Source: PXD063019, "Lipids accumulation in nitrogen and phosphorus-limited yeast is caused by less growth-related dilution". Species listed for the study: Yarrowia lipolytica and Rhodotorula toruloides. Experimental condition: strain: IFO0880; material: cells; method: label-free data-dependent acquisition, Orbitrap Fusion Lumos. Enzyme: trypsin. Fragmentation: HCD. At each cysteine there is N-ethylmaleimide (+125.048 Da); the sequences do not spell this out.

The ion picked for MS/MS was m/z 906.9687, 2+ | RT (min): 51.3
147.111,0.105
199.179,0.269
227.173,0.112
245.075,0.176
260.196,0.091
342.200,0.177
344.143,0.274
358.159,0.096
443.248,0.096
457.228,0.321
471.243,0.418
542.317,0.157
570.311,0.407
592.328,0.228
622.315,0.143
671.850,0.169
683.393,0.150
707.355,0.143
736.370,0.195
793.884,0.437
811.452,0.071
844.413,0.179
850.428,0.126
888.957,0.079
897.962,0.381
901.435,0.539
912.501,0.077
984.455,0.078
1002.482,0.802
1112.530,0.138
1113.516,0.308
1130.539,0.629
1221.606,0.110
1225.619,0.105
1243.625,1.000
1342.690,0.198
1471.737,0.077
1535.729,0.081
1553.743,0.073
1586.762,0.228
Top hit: LIDEVLQTGHDGSSTIK (prob. 99%)
Mods: none
Molecular formula: C77H129N21O29
Theoretical neutral mass: 1811.9265 Da
Precursor error: -2.0 ppm
Matched intensity: 98%
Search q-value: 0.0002
Observed mass: 1811.923 Da
Residues the ladder does not order: G12-T15
Identified fragments: 147.111 y1, 199.179 a2, 227.173 b2, 245.075 internal DE, 260.196 y2, 342.200 b3, 344.143 internal DEV, 358.159 internal IDE, 443.248 a4, 457.228 internal IDEV, 471.243 b4, 542.317 a5, 570.311 b5, 592.328 y6, 622.315 y12++, 671.850 y13++, 683.393 b6, 707.355 y7, 736.370 y14++, 793.884 y15++, 811.452 b7, 844.413 y8, 850.428 y16++, 897.962 prec-H2O++, 901.435 y9, 912.501 b8, 1002.482 y10, 1112.530 y11-H2O, 1113.516 y11-NH3, 1130.539 y11, 1221.606 b11, 1225.619 y12-H2O, 1243.625 y12, 1342.690 y13, 1471.737 y14, 1535.729 b15-H2O, 1553.743 b15, 1586.762 y15